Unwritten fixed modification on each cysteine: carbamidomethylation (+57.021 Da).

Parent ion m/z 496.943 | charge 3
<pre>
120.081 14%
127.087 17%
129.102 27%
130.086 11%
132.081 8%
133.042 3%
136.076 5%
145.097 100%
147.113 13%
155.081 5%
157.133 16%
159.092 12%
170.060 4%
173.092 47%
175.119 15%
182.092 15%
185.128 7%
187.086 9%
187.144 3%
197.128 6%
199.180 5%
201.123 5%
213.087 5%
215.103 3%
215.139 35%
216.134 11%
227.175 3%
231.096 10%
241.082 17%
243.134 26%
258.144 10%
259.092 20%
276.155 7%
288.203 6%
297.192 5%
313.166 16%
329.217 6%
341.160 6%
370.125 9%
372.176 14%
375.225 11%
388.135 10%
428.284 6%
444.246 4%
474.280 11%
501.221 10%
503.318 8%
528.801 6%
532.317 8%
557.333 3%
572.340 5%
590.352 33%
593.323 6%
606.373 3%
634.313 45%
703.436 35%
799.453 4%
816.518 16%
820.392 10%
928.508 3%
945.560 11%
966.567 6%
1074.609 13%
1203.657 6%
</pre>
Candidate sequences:
- TALEEEIISKVEK, 0.99
Theoretical neutral mass: 1487.8083 Da
Bonds covered: 11 of 12
Source protein: Ras GTPase-activating-like protein IQGAP1 (DPMN_106592, A0A9D4K591)
Residues: 1150-1162
Species: Dreissena polymorpha
Measured neutral mass: 1487.807 Da
Residues the ladder does not order: T1-A2
Peak identities:
* 129.102 = y(1)-H2O
* 130.086 = y(1)-NH3
* 145.097 = a(2)
* 147.113 = y(1)
* 155.081 = b(2)-H2O
* 157.133 = internal AL-CO
* 173.092 = b(2)
* 185.128 = internal AL
* 199.180 = internal II-CO
* 201.123 = internal IS
* 215.139 = internal LE-CO
* 216.134 = internal SK
* 227.175 = internal II
* 231.096 = internal EE-CO
* 241.082 = internal EE-H2O
* 243.134 = internal LE
* 258.144 = y(2)-H2O
* 259.092 = internal EE
* 276.155 = y(2)
* 329.217 = internal ISK
* 370.125 = internal EEE-H2O
* 372.176 = internal LEE
* 375.225 = y(3)
* 388.135 = internal EEE
* 428.284 = internal ISKV
* 444.246 = internal SKVE
* 501.221 = internal LEEE
* 503.318 = y(4)
* 528.801 = y(9)-H2O²⁺
* 572.340 = y(5)-H2O
* 590.352 = y(5)
* 593.323 = y(10)-H2O²⁺
* 703.436 = y(6)
* 816.518 = y(7)
* 945.560 = y(8)
* 1074.609 = y(9)
* 1203.657 = y(10)

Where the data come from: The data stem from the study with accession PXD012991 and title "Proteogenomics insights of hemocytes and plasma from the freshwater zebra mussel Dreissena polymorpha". Sample origin: Dreissena polymorpha. Peptides were generated by digestion with trypsin. Measured on Q Exactive.